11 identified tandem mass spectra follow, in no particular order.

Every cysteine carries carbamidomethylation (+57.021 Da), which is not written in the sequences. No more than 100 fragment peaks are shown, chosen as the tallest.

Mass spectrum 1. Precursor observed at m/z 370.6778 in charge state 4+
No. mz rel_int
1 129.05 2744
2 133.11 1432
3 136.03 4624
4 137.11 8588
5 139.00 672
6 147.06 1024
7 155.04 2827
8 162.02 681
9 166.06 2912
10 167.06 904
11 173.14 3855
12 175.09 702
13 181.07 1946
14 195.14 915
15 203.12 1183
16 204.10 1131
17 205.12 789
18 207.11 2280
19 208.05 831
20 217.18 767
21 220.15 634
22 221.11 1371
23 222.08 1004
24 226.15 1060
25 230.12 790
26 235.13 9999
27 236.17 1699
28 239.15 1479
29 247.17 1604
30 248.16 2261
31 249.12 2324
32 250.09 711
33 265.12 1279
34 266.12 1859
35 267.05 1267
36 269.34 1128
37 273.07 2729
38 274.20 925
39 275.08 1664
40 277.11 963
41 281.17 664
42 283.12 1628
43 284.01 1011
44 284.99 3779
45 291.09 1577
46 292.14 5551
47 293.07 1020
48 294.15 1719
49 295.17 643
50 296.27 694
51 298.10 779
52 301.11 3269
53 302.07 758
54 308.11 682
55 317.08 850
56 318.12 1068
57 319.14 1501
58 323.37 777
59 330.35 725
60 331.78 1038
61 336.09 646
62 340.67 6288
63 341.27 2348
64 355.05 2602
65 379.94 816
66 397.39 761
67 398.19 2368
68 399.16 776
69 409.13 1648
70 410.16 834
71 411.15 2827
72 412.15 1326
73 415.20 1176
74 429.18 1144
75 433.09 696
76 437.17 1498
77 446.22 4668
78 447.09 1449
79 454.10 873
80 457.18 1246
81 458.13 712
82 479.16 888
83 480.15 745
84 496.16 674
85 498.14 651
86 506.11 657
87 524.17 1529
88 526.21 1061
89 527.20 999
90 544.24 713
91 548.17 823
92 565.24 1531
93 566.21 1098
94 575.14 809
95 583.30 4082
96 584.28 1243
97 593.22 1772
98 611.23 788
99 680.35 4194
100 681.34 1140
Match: NTHCSSLPHYQK(+8.01), 99%
Mods: a heavy SILAC label on K12; Bond coverage: 7 of 11; Protein's organism: Homo sapiens; Measured neutral mass: 1478.682 Da; Residues the ladder does not order: N1-S5
Annotation:
137.11 → y1-H2O
340.67 → y5^2
292.14 → y4^2
446.22 → y3
136.03 → Imm-Y
680.35 → y5
583.30 → y4
301.11 → b5^2
155.04 → y1
283.12 → y2
447.09 → y3 isotope
584.28 → y4 isotope
681.34 → y5 isotope
397.39 → y6^2
496.16 → b4-NH3

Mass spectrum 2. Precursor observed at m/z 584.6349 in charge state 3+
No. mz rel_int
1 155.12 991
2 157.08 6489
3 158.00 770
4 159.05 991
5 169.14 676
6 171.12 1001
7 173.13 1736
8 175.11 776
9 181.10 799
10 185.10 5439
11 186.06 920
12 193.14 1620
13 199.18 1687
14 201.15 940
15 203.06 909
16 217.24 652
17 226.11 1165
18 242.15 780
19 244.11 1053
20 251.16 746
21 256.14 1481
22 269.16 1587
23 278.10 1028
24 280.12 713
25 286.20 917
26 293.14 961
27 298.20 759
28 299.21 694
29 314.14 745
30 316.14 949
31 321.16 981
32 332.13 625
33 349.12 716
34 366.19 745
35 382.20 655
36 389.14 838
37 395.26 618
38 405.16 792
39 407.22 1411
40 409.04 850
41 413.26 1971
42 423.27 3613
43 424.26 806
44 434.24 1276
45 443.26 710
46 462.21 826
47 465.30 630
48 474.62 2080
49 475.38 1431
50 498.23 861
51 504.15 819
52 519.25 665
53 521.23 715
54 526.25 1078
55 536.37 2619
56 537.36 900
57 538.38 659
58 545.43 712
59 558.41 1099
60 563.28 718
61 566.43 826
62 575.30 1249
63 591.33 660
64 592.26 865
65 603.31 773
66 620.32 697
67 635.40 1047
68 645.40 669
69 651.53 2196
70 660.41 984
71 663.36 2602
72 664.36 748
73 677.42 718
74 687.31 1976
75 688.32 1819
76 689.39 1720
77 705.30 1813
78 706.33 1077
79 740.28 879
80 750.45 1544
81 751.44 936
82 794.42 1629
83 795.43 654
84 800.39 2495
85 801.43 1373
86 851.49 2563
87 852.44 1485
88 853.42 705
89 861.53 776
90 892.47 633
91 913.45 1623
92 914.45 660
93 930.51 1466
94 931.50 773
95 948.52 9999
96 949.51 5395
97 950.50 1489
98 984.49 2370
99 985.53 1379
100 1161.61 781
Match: LAGGYENVPTVDIHMK(+8.01), 99%
Mods: a heavy SILAC label on K16; Bond coverage: 13 of 15; Protein's organism: Homo sapiens; Measured neutral mass: 1750.883 Da; Residues the ladder does not order: L1-A2, V11-D12
Annotation:
948.52 → y8
157.08 → a2
185.10 → b2
949.51 → y8 isotope
423.27 → y3
536.37 → y4
851.49 → y7
984.49 → b10-H2O
687.31 → b7-H2O
705.30 → b7
750.45 → y6
852.44 → y7 isotope
985.53 → b10-H2O isotope
434.24 → a5
706.33 → b7 isotope
155.12 → y1
751.44 → y6 isotope
286.20 → y2
537.36 → y4 isotope
462.21 → b5
424.26 → y3 isotope
1161.61 → y10
242.15 → b3
563.28 → a6
299.21 → b4
591.33 → b6

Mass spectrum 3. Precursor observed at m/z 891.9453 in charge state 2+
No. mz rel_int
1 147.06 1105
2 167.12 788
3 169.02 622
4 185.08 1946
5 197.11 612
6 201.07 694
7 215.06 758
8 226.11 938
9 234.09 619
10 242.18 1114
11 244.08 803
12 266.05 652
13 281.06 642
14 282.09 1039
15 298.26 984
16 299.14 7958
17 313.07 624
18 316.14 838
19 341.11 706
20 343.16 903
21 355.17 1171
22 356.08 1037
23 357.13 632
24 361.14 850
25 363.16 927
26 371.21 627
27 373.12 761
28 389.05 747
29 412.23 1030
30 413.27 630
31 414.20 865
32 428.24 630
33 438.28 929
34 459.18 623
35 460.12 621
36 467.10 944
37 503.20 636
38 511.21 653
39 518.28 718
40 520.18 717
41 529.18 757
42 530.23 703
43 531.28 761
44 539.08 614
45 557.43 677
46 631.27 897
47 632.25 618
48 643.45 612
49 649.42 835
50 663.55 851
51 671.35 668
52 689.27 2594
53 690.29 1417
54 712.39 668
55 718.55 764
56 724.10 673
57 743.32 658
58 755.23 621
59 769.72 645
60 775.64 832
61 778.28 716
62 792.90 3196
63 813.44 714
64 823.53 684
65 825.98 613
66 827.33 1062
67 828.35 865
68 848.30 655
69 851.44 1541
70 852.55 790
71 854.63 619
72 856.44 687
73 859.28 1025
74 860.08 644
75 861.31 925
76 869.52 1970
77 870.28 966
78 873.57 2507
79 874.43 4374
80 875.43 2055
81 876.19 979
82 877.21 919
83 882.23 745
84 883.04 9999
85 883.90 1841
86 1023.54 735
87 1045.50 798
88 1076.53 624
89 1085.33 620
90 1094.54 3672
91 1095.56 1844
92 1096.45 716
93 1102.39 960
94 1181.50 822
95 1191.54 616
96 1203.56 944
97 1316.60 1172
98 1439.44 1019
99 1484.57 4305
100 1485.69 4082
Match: R(+10.01)SNVLTGLQDSSTDNR(+10.01), 99%
Mods: a heavy SILAC label on R1 and a heavy SILAC label on R16; Bond coverage: 10 of 15; Protein's organism: Homo sapiens; Measured neutral mass: 1781.876 Da; Residues the ladder does not order: R1-V4, Q9-D10, S12-T13
Annotation:
883.04 → precursor-H2O^2
299.14 → y2
1484.57 → b14
1485.69 → b14 isotope
1094.54 → b10
689.27 → y6
185.08 → y1
1095.56 → b10 isotope
851.44 → b8
690.29 → y6 isotope
1316.60 → y12
282.09 → y2-NH3
1102.39 → y10
467.10 → b4 or y8^2
1203.56 → y11
226.11 → a2
414.20 → y3
1181.50 → b11
1045.50 → y9
852.55 → b8 isotope
167.12 → y1-H2O
823.53 → a8
671.35 → y6-H2O
281.06 → y2-H2O
1076.53 → b10-H2O

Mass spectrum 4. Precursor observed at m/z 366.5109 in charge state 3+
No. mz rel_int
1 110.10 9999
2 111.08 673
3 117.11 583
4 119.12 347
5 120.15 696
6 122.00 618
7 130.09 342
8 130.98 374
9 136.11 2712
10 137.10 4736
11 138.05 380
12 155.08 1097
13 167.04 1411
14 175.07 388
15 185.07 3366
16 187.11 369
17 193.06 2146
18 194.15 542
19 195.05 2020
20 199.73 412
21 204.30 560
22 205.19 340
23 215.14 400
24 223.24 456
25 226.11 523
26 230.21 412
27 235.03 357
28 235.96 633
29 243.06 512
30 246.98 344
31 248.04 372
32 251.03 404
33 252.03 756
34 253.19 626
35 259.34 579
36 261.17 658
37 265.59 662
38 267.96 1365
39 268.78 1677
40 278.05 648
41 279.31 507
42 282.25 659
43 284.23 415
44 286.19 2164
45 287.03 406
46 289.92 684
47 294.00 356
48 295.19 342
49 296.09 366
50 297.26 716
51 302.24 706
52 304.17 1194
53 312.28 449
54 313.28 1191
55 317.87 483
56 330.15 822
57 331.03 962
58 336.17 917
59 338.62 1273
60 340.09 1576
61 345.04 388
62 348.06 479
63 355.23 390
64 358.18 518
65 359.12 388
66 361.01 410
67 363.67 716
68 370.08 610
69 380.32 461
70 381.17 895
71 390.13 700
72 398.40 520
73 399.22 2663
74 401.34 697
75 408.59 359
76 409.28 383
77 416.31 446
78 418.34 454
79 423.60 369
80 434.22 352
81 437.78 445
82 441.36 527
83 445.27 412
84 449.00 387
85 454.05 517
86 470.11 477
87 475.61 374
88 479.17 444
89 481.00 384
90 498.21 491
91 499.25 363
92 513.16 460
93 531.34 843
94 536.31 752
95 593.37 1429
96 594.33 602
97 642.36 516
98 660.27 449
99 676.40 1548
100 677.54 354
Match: HGYM(+15.99)GHLTR(+10.01), 99%
Mods: oxidation on M4 and a heavy SILAC label on R9; Bond coverage: 7 of 8; Protein's organism: Homo sapiens; Measured neutral mass: 1096.511 Da; Residues the ladder does not order: H1-G2
Annotation:
110.10 → Imm-H
185.07 → y1
136.11 → Imm-Y
399.22 → y3
286.19 → y2
195.05 → b2
268.78 → y4^2
340.09 → b3-H2O
593.37 → y5
167.04 → a2
381.17 → y3-H2O
330.15 → a3
536.31 → y4
594.33 → y5 isotope
358.18 → b3

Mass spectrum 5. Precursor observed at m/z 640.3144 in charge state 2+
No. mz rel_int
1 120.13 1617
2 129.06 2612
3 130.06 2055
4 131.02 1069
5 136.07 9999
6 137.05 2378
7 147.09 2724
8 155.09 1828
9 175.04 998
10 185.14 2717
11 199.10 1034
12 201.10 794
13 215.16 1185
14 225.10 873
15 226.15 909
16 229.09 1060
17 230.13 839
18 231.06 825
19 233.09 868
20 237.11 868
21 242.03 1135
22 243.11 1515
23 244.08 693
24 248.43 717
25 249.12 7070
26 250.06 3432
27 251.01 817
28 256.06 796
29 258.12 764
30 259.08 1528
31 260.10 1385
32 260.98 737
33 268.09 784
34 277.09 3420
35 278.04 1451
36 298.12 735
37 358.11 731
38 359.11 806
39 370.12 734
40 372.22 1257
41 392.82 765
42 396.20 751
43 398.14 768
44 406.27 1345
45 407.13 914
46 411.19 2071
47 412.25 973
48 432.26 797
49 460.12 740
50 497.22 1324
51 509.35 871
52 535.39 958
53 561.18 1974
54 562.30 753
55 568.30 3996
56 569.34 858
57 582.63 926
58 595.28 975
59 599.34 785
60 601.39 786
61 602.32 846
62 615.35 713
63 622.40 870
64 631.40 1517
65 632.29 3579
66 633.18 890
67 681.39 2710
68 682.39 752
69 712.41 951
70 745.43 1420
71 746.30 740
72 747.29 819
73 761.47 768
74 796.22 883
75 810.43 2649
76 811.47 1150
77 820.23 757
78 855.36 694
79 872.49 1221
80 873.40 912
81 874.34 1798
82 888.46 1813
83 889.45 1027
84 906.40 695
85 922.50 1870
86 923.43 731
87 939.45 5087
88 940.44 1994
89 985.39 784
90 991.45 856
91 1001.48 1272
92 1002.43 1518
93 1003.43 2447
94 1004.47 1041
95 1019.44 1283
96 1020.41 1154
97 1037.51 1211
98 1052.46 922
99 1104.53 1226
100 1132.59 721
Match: YLEEIATQM(+15.99)R(+10.01), 99%
Mods: oxidation on M9 and a heavy SILAC label on R10; Bond coverage: 7 of 9; Protein's organism: Homo sapiens; Measured neutral mass: 1278.614 Da; Residues the ladder does not order: Y1-L2, Q8-M9
Annotation:
249.12 → a2
632.29 → y5
277.09 → b2
185.14 → y1
1003.43 → y8
561.18 → y4
874.34 → y7
259.08 → b2-H2O
631.40 → precursor-H2O^2
745.43 → y6
406.27 → b3
1004.47 → y8 isotope
633.18 → y5 isotope
985.39 → y8-H2O
820.23 → b7
562.30 → y4 isotope
746.30 → y6 isotope
460.12 → y3
615.35 → y5-NH3

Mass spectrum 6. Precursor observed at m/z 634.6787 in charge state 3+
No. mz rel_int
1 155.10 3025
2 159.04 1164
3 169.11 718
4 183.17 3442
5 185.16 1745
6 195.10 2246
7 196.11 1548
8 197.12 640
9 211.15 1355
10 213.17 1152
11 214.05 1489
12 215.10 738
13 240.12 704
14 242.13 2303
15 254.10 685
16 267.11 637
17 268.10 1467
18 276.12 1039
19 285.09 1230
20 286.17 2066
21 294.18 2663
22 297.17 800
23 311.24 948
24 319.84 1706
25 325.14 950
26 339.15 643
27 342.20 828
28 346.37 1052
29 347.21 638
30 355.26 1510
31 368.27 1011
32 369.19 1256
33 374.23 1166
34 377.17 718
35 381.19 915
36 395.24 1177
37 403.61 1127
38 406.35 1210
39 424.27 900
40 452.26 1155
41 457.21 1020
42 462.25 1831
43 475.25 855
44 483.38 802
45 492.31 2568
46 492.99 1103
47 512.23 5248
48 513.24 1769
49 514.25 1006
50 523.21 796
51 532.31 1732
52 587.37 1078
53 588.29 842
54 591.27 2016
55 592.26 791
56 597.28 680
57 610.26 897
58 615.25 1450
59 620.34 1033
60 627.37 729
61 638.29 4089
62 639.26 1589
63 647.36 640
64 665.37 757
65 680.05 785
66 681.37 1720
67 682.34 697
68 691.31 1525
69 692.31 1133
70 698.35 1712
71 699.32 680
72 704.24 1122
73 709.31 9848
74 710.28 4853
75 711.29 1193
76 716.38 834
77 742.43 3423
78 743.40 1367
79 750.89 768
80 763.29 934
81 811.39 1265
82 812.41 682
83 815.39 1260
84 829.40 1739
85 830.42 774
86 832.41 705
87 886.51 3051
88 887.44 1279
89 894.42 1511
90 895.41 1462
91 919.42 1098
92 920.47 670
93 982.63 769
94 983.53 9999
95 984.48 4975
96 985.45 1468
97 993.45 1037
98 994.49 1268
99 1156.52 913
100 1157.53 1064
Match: GHVTQDAPIPGSPLYTIK(+8.01), 99%
Mods: a heavy SILAC label on K18; Bond coverage: 14 of 17; Protein's organism: Homo sapiens; Measured neutral mass: 1901.014 Da; Residues the ladder does not order: G1-H2, P8-I9, P13-L14
Annotation:
983.53 → y9
709.31 → b7
984.48 → y9 isotope
710.28 → b7 isotope
638.29 → b6
742.43 → y6
886.51 → y8
155.10 → y1
294.18 → b3
492.31 → y9^2
195.10 → b2
185.16 → y3^2
829.40 → y7
532.31 → y4
319.84 → b6^2
639.26 → b6 isotope
691.31 → b7-H2O
355.26 → b7^2
268.10 → y2
743.40 → y6 isotope
887.44 → y8 isotope
369.19 → y3
395.24 → b4
919.42 → b9
276.12 → b3-H2O
620.34 → b13-H2O^2 or b6-H2O
523.21 → b5
830.42 → y7 isotope
627.37 → y5-H2O
377.17 → b4-H2O
597.28 → y11^2
920.47 → b9 isotope

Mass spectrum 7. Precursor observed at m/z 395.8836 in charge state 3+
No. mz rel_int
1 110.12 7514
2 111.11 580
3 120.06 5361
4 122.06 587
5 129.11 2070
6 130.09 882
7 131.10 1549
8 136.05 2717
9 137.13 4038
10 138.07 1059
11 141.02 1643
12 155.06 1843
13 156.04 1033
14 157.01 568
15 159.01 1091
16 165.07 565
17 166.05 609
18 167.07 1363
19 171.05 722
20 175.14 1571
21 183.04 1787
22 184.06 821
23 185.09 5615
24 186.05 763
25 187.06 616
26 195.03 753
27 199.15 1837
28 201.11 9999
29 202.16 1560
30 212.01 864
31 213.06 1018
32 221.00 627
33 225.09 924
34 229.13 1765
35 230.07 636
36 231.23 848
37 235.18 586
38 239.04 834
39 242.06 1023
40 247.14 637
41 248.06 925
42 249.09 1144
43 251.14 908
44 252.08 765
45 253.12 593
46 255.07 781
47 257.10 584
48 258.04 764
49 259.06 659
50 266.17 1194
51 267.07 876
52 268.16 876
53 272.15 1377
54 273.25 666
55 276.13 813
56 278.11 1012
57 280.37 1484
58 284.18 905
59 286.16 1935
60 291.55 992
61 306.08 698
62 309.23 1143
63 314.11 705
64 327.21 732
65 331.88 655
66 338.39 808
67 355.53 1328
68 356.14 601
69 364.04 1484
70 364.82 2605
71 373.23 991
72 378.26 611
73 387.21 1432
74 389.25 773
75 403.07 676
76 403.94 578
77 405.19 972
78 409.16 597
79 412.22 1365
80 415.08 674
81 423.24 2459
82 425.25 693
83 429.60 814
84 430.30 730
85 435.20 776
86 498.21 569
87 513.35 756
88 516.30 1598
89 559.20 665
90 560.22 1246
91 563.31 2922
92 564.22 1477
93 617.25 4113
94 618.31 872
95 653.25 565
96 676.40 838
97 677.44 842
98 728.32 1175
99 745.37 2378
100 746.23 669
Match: DLVLQGHHTR(+10.01), 99%
Mods: a heavy SILAC label on R10; Bond coverage: 7 of 9; Protein's organism: Homo sapiens; Measured neutral mass: 1184.629 Da; Residues the ladder does not order: D1-L2, V3-L4
Annotation:
201.11 → a2
110.12 → Imm-H
185.09 → y1
617.25 → y5
423.24 → y3
745.37 → y6
286.16 → y2
229.13 → b2
167.07 → y1-H2O
560.22 → y4
309.23 → y5^2
373.23 → y6^2 or b7-H2O^2
405.19 → y3-H2O
618.31 → y5 isotope
746.23 → y6 isotope

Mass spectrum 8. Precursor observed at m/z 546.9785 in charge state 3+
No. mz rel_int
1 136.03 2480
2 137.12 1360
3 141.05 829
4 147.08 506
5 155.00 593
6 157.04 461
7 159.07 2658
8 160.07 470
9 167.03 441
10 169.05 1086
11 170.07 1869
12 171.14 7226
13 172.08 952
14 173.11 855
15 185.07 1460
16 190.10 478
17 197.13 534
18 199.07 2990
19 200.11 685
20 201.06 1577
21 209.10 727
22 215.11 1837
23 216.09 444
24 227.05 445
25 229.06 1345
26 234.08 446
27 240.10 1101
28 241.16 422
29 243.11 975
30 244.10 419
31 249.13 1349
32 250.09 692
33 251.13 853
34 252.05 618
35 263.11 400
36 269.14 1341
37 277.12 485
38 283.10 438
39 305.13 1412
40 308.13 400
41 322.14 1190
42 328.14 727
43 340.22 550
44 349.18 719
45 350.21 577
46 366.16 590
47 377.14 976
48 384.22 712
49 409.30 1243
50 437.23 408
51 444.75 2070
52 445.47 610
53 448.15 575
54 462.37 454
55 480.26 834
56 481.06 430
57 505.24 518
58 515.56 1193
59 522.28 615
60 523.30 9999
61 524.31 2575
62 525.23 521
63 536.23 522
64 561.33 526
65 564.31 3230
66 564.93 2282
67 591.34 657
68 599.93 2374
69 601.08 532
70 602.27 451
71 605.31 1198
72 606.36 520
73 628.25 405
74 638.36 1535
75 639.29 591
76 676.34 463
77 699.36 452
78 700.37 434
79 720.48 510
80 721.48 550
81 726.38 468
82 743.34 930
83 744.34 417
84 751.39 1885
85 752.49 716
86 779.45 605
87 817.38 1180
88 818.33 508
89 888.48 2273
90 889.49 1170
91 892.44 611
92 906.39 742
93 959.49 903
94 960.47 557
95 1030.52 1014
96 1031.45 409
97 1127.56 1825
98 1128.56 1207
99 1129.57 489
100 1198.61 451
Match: VVEIAPAAHLDPQLR(+10.01), 99%
Mods: a heavy SILAC label on R15; Bond coverage: 9 of 14; Protein's organism: Homo sapiens; Measured neutral mass: 1637.914 Da; Residues the ladder does not order: A8-L10, P12-L14
Annotation:
523.30 → y4
171.14 → a2
564.31 → y10^2
199.07 → b2
524.31 → y4 isotope
599.93 → y11^2
888.48 → y7 or b9
444.75 → y7^2 or b9^2
751.39 → y6 or b8
1127.56 → y10
638.36 → y5
185.07 → y1
409.30 → y3-NH3
1128.56 → y10 isotope
1030.52 → y9
959.49 → y8
480.26 → y8^2
328.14 → b3
639.29 → y5 isotope
960.47 → y8 isotope
505.24 → y4-H2O
1198.61 → y11
167.03 → y1-H2O
1031.45 → y9 isotope

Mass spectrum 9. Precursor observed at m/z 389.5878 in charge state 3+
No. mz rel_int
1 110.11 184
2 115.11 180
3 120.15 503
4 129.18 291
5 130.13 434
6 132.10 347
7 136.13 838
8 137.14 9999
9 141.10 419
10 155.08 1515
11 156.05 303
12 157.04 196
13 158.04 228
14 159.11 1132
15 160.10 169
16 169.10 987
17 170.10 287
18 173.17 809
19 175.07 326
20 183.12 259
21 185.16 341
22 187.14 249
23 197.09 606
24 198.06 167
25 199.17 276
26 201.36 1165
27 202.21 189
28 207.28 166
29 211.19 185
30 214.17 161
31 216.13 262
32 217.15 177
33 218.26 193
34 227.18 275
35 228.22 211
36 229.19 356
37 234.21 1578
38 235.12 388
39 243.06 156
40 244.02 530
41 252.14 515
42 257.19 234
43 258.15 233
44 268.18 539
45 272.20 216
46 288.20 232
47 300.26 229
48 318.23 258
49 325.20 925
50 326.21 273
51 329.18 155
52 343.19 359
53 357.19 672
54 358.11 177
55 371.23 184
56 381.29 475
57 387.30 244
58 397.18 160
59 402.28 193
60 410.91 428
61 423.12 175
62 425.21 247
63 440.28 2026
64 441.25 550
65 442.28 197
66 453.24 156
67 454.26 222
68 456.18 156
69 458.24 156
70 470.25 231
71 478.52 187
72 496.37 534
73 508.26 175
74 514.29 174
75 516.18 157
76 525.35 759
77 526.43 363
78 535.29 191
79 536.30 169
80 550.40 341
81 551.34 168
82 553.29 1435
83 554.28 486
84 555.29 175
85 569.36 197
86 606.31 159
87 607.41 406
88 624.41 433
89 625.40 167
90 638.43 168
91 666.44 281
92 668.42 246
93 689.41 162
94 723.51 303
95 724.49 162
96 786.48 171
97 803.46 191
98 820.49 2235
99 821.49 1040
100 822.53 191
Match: LPK(+8.01)PVQDLIK(+8.01), 99%
Mods: a heavy SILAC label on K3 and a heavy SILAC label on K10; Bond coverage: 7 of 9; Protein's organism: Homo sapiens; Measured neutral mass: 1165.742 Da; Residues the ladder does not order: L1-K3
Annotation:
137.14 → y1-H2O
820.49 → y7
155.08 → y1
821.49 → y7 isotope
525.35 → b5-H2O
268.18 → y2
496.37 → y4
381.29 → y3
624.41 → y5
410.91 → y7^2
723.51 → y6
183.12 → a2
272.20 → b5^2
625.40 → y5 isotope
724.49 → y6 isotope

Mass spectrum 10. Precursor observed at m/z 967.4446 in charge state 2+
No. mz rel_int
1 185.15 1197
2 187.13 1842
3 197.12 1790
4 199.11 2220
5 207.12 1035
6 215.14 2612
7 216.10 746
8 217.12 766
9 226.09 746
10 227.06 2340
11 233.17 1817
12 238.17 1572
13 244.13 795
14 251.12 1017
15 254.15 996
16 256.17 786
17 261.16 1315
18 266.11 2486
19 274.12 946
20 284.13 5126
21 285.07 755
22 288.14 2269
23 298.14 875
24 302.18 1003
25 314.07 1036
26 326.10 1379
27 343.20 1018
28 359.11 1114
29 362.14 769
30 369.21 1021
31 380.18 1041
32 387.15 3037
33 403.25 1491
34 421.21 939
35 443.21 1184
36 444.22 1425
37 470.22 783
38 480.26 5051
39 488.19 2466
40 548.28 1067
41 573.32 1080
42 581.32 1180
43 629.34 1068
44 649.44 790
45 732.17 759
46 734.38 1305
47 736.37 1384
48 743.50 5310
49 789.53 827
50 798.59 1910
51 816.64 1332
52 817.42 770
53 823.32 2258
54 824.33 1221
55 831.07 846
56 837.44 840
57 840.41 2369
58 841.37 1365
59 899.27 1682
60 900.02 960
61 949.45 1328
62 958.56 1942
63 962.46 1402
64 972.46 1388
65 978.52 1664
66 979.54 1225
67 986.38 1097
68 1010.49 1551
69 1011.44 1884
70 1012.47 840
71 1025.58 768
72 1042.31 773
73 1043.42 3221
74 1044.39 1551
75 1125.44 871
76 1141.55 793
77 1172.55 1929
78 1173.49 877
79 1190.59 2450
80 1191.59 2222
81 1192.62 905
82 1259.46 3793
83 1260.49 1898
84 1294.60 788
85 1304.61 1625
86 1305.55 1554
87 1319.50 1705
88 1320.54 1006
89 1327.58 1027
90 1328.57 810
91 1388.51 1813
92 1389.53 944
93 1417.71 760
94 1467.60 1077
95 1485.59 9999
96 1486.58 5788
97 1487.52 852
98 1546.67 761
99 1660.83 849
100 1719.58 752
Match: ITSFPESEGYSYETSTK(+8.01), 99%
Mods: a heavy SILAC label on K17; Bond coverage: 14 of 16; Protein's organism: Homo sapiens; Measured neutral mass: 1932.875 Da; Residues the ladder does not order: I1-T2, T16-K17
Annotation:
1485.59 → y13
1486.58 → y13 isotope
743.50 → y13^2
284.13 → b3-H2O
1259.46 → y11
1043.42 → y9
215.14 → b2
823.32 → y7
958.56 → precursor-H2O^2
1172.55 → y10
1260.49 → y11 isotope
187.13 → a2
1388.51 → y12
197.12 → b2-H2O
1044.39 → y9 isotope
444.22 → y4
736.37 → y6
326.10 → y3-NH3
734.38 → a7 or y13-H2O^2
824.33 → y7 isotope
986.38 → y8
573.32 → y5
1467.60 → y13-H2O
343.20 → y3
302.18 → b3
274.12 → a3
1389.53 → y12 isotope
421.21 → a4
1173.49 → y10 isotope
256.17 → y2
1025.58 → y9-H2O
1719.58 → y15

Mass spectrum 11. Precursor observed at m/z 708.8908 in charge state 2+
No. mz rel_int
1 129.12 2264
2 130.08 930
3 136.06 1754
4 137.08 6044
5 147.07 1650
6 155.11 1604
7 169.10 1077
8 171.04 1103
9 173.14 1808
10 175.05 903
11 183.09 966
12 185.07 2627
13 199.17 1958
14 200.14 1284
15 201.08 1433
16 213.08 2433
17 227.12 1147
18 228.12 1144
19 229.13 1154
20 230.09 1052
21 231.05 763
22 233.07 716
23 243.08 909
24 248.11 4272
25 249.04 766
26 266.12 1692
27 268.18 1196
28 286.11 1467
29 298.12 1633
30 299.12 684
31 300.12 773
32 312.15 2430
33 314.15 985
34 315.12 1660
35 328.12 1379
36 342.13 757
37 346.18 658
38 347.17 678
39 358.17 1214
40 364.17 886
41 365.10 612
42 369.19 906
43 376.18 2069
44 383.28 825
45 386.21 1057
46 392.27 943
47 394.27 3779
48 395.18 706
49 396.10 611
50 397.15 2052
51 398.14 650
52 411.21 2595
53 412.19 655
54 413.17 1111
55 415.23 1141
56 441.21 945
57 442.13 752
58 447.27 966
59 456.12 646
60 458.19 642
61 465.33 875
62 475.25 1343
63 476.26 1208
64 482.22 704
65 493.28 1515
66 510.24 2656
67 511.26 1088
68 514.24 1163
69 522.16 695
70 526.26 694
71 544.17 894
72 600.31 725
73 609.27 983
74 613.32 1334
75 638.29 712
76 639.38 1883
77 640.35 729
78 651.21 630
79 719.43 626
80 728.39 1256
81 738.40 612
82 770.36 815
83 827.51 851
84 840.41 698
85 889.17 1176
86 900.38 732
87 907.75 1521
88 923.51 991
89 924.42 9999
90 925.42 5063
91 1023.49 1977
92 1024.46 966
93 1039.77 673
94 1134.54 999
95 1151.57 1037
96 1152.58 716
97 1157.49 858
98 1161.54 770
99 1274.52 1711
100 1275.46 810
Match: EK(+8.01)QVPVDVVEMK(+8.01), 99%
Mods: a heavy SILAC label on K2 and a heavy SILAC label on K12; Bond coverage: 10 of 11; Protein's organism: Homo sapiens; Measured neutral mass: 1415.767 Da; Residues the ladder does not order: E1-K2
Annotation:
924.42 → y8
137.08 → y1-H2O
925.42 → y8 isotope
248.11 → b2-H2O
394.27 → b3
376.18 → b3-H2O
397.15 → y3-H2O
1023.49 → y9
266.12 → b2
155.11 → y1
493.28 → b4
286.11 → y2
475.25 → b4-H2O
613.32 → y5
728.39 → y6
268.18 → y2-H2O
514.24 → y4
415.23 → y3
1151.57 → y10
1134.54 → y10-NH3
1024.46 → y9 isotope
465.33 → a4
827.51 → y7
1152.58 → y10 isotope
395.18 → b3 isotope

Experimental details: Organism of origin: Homo sapiens. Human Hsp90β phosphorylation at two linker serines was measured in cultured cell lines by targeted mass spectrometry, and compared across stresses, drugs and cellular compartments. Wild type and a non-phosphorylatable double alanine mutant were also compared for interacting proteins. Data were collected on Orbitrap Fusion. MS2 resolution: low (0.5 m/z tolerance).